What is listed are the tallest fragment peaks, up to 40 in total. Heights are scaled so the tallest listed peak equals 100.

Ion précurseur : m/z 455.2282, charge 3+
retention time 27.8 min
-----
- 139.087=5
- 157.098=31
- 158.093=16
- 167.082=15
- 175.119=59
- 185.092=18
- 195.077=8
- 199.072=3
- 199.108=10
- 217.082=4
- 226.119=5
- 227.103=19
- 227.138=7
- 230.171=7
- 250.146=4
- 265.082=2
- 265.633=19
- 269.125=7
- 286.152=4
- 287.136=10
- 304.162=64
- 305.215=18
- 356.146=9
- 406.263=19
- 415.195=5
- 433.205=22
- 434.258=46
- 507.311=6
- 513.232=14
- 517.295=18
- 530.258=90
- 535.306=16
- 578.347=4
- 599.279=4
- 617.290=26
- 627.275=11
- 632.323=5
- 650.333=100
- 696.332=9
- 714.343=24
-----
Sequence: [TMTpro]-ETDPSPEER [99%]
Modifications: a TMTpro tag on the N-terminus | Chemical formula: C50[13C]7H91N13[15N]2O23 | Calculated monoisotopic mass: 1362.6588 Da | Matched intensity: 92% | Source protein: Band 4.1-like protein 1 (Epb41l1, Q9WTP0) | Position in protein: 864-872 | Neutral mass: 1362.663 Da
Interpreted peaks: {"157.098": "int PS-28", "158.093": "y1-17", "167.082": "int PS-18", "175.119": "y1", "185.092": "int PS", "199.072": "int TD-18", "199.108": "int PE-28", "217.082": "int TD", "227.103": "int PE", "265.633": "y4(2+)", "286.152": "y2-18", "287.136": "y2-17", "304.162": "y2", "305.215": "tag ion", "356.146": "int PEE", "406.263": "a1", "415.195": "y3-18", "433.205": "y3", "434.258": "b1", "507.311": "a2", "513.232": "y4-17", "517.295": "b2-18", "530.258": "y4", "535.306": "b2", "599.279": "y5-18", "617.290": "y5", "632.323": "b3-18", "650.333": "b3", "696.332": "y6-18", "714.343": "y6"}

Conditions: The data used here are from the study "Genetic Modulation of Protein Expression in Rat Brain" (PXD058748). The analysed material came from Rattus norvegicus. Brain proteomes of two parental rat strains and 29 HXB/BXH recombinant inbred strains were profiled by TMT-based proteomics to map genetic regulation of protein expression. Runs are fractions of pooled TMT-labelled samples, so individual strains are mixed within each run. Sample conditions: material: whole brain. Digestion: trypsin. Spectra were acquired by HCD fragmentation; the instrument was Orbitrap Fusion.